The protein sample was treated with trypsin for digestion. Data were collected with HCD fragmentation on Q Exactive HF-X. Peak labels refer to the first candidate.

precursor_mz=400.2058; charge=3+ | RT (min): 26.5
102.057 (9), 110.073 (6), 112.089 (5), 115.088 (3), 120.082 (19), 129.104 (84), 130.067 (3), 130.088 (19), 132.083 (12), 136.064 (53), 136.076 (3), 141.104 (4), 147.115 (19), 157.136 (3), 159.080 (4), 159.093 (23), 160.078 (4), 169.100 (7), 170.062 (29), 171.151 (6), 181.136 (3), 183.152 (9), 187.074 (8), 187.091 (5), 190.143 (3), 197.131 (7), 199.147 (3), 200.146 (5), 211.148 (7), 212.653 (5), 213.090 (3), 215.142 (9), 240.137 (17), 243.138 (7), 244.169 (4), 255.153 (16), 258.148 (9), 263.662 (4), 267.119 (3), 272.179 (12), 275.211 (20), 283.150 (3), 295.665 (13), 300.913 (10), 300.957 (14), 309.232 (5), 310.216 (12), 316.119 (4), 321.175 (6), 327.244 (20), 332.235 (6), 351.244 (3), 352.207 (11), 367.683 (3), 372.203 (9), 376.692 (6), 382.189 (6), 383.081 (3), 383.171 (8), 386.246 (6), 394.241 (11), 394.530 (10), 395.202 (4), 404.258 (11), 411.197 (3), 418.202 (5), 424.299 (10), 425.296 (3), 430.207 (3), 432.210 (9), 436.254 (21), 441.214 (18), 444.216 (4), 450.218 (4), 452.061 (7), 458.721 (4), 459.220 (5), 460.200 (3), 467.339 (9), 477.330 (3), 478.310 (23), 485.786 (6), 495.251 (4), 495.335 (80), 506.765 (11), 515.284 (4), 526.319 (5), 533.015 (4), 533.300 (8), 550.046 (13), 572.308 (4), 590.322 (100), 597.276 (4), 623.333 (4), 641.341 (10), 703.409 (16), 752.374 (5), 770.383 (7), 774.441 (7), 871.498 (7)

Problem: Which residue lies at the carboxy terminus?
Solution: The residue is lysine (K).

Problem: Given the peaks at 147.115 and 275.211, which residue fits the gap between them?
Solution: It works out to 128.096, which fits lysine (K) (residue mass 128.095).

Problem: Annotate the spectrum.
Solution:
- 147.115: y1+ +K
- 275.211: y2+ +K
- 332.235: y3+ +G
- 526.319: y5+ +GH
- 263.662: y5++
- 641.341: y6+ +N[+0.9840]
- 321.175: y6++
- 770.383: y7+ +E
- 450.218: y8++ +E
- 506.765: y9++ +L
- 129.104: y1-H2O+
- 130.088: y1-NH3+
- 255.153: y5-NH3++
- 752.374: y7-H2O+
- 376.692: y7-H2O++
- 441.214: y8-H2O++
- 411.197: b3-H2O+
- 272.179: a2+
- 394.530: p-NH3+++
- 102.057: immonium E
- 110.073: immonium H
- 159.093: immonium W

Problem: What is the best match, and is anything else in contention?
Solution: WLEEN[+0.9840]GHGKK - 99%